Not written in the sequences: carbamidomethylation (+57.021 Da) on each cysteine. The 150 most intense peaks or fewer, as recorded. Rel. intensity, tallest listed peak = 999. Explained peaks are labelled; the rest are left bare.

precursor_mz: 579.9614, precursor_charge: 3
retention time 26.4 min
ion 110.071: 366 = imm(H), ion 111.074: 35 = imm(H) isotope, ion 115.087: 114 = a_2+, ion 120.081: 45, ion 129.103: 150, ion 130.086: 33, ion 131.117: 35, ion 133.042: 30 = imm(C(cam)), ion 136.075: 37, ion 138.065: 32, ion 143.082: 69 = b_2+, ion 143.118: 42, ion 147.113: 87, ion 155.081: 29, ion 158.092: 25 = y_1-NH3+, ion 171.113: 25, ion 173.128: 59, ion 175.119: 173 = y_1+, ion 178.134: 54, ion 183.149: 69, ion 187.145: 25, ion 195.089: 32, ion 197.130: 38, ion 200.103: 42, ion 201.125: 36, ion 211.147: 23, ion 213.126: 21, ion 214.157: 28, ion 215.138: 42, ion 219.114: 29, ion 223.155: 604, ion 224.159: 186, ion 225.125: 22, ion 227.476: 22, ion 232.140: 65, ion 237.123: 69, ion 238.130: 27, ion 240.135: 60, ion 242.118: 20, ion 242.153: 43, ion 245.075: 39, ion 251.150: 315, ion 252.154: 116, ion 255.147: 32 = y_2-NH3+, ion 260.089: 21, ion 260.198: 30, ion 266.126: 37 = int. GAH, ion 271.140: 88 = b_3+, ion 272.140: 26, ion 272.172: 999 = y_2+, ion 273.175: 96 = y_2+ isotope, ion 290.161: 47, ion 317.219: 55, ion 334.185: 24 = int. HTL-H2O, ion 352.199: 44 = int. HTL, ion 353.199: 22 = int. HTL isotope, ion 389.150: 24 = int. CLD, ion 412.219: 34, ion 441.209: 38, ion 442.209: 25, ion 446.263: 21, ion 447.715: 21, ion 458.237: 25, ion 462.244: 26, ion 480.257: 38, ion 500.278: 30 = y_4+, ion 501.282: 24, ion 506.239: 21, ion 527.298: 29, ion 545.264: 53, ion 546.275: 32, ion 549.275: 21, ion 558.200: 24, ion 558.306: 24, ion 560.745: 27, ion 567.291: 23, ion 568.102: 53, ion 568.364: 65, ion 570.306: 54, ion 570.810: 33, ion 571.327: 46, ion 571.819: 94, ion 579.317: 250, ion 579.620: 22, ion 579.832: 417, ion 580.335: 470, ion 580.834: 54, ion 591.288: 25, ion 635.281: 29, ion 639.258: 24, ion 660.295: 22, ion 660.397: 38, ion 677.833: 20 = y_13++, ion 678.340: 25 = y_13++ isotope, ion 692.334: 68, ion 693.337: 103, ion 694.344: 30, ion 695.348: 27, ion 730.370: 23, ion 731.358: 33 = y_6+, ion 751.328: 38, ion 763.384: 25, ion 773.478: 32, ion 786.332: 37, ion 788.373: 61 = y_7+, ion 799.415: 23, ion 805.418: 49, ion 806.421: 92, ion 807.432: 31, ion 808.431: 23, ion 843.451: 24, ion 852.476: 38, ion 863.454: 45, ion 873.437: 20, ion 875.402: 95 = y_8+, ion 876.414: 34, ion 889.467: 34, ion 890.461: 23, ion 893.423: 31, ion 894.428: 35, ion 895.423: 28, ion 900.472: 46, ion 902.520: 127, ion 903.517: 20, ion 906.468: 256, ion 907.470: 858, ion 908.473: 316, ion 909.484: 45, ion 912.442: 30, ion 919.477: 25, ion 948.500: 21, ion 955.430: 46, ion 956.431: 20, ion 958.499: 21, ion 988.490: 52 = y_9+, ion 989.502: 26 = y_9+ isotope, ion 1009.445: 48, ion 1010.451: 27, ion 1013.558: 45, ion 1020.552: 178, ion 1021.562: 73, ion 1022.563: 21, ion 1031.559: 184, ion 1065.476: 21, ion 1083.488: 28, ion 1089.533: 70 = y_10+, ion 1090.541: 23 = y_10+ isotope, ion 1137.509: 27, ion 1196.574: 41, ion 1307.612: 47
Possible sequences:
1. AAQIGAHTLSGACLDPR	99%
PTMs: only the fixed ones | Molecular formula: C72H120N24O24S | Intensity explained: 24% | Bonds covered: 11 of 16 | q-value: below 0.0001 | Order taken from the database: G5-H7, A12-C13, L14-D15
Further peaks fit a co-eluting peptide: KEELTLEGIK [z=2] - y_1+ 147.113, y_2+ 260.198, y_3+ 317.219, y_4+ 446.263, y_6+ 660.397, y_7+ 773.478, b_7+ 843.451, b_8+ 900.472, y_8+ 902.520, b_9+ 1013.558, y_9+ 1031.559

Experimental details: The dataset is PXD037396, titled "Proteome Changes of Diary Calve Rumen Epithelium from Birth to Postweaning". organism=Bos taurus. Experimental condition: strain: Holstein; material: rumen epithelium. Enzymatic digestion was performed using trypsin. Which instrument and fragmentation? Q Exactive HF and HCD.